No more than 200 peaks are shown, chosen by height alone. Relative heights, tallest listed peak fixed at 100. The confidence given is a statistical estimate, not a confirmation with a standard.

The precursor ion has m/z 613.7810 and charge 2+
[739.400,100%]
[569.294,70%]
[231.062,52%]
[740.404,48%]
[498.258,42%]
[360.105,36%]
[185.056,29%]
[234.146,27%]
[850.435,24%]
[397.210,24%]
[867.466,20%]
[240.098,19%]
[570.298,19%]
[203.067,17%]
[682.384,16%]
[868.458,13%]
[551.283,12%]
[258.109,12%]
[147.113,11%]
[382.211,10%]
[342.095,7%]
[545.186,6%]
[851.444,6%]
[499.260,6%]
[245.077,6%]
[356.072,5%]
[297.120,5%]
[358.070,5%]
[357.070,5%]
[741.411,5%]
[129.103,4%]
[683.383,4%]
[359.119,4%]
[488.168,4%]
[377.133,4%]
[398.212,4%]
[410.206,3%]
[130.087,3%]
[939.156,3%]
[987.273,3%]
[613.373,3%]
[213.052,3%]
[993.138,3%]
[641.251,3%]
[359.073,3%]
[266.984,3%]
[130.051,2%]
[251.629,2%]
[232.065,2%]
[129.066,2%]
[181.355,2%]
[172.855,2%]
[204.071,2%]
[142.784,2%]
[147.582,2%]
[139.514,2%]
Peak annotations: 147.113 [y1]; 234.146 [y2]; 397.210 [y3]; 498.258 [y4]; 569.294 [y5]; 682.384 [y6]; 739.400 [y7]; 867.466 [y8]; 231.062 [b2]; 360.105 [b3]; 488.168 [b4]; 545.186 [b5]; 129.103 [y1-H2O]; 130.087 [y1-NH3]; 551.283 [y5-H2O]; 850.435 [y8-NH3]; 213.052 [b2-H2O]; 342.095 [b3-H2O]; 641.251 [b6-NH3]; 203.067 [a2]; 240.098 [EQ-H2O internal]; 245.077 [DE internal]; 258.109 [EQ internal]; 204.071 [a2 M+1]; 232.065 [b2 M+1]; 398.212 [y3 M+1]; 499.260 [y4 M+1]; 570.298 [y5 M+1]; 683.383 [y6 M+1]; 740.404 [y7 M+1]; 741.411 [y7 M+2]; 851.444 [y8-NH3 M+1]
Rank 1: DDEQGLATYSK
Chance of being right: 0.99
Modifications: none
Chemical formula: C51H79N13O22
Calculated monoisotopic mass: 1225.5463 Da
Protein match: Carboxypeptidase D (CPD, O75976)
Taxon: Homo sapiens
Residues the ladder does not order: none

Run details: In terms of species, the sample is from Homo sapiens. The technique used to fragment the peptides was HCD.